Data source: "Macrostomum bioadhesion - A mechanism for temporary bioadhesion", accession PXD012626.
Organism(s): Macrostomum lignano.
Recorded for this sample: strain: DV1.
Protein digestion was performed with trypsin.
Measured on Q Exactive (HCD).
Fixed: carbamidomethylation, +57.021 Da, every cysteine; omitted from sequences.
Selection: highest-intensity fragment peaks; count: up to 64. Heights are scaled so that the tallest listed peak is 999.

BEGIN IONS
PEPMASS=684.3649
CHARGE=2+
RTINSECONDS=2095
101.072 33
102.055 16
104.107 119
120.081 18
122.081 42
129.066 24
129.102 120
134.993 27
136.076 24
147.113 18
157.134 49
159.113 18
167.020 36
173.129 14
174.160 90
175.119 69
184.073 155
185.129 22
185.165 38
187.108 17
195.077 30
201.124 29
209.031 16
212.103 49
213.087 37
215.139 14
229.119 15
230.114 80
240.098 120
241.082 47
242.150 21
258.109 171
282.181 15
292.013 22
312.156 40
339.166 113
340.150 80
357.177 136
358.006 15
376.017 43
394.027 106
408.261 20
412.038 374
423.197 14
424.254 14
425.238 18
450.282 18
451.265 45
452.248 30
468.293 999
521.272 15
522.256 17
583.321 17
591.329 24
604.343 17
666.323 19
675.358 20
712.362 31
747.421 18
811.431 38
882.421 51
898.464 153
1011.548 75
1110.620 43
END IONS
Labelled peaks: a1+ 101.072, Imm-E 102.055, SV-CO internal 159.113, IS-CO internal 173.129, y1+ 175.119, SV internal 187.108, IS internal 201.124, DP internal 213.087, EV internal 229.119, a2+ 230.114, b2-H2O+ 240.098, b2-NH3+ 241.082, b2+ 258.109, b3-H2O+ 339.166, b3-NH3+ 340.150, b3+ 357.177, y4-H2O+ 450.282, y4-NH3+ 451.265, b4-H2O+ 452.248, y4+ 468.293, y5+ 583.321, precursor-H2O++ 675.358, y6+ 712.362, y7+ 811.431, b8-H2O+ 882.421, y8+ 898.464, y9+ 1011.548, y10+ 1110.620
Candidate peptides:
- QEVISVEDPPVR: firm
Mods: none; Elemental formula: C59H98N16O21; Calculated mass: 1366.7092 Da; Bonds covered: 8 of 11; Residues the ladder does not order: Q1-E2, P9-V11